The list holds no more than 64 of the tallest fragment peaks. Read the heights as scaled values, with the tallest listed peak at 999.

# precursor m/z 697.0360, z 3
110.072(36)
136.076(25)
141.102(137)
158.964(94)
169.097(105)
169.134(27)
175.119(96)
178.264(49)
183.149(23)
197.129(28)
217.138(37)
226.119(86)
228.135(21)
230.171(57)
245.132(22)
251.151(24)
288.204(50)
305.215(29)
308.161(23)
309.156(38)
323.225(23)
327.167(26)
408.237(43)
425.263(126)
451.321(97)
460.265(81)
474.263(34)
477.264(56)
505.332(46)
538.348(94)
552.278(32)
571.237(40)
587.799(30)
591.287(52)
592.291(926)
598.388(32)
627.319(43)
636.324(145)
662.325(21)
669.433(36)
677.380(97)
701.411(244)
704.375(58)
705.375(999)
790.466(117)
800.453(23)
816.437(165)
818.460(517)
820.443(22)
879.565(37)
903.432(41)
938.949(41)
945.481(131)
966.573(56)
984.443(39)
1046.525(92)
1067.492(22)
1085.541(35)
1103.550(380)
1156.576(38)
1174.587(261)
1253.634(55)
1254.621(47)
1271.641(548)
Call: [+304.2071]-GDDLLPAGTEDYIHIR
Certainty: near certain
Not ruled out: none in contention
Elemental formula: C86[13C]7H146N22[15N]2O30; Calculated mass: 2088.0812 Da; Matched intensity: 84%; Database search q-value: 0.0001; Neutral mass: 2088.086 Da
Fragment matches:
* 175.12 = y1 +R
* 288.20 = y2 +I
* 425.26 = y3 +H
* 538.35 = y4 +I
* 701.41 = y5 +Y
* 816.44 = y6 +D
* 945.48 = y7 +E
* 1046.53 = y8 +T
* 1103.55 = y9 +G
* 552.28 = y9^2
* 1174.59 = y10 +A
* 587.80 = y10^2
* 1271.64 = y11 +P
* 636.32 = y11^2
* 477.26 = b2 +[+304.2071]-GD
* 592.29 = b3 +D
* 705.38 = b4 +L
* 818.46 = b5 +L
* 408.24 = y3-17
* 1085.54 = y9-18
* 1156.58 = y10-18
* 1253.63 = y11-18
* 1254.62 = y11-17
* 627.32 = y11-18^2
* 800.45 = b5-18
* 677.38 = a4
* 790.47 = a5
* 141.10 = int(PA-28)
* 169.10 = int(PA)
* 226.12 = int(PAG)
* 251.15 = int(IH)
* 327.17 = int(PAGT)
* 571.24 = int(PAGTED)
* 110.07 = imm(H)
* 136.08 = imm(Y)
* 305.22 = cleaved tag

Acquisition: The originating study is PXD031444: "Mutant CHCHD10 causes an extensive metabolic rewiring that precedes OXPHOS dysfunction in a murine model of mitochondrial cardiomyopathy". The sample material stems from Mus musculus. The sample: material: heart. Proteolytic enzyme: trypsin. Mass spectrometer: Orbitrap Fusion Lumos. Fragmentation method: HCD.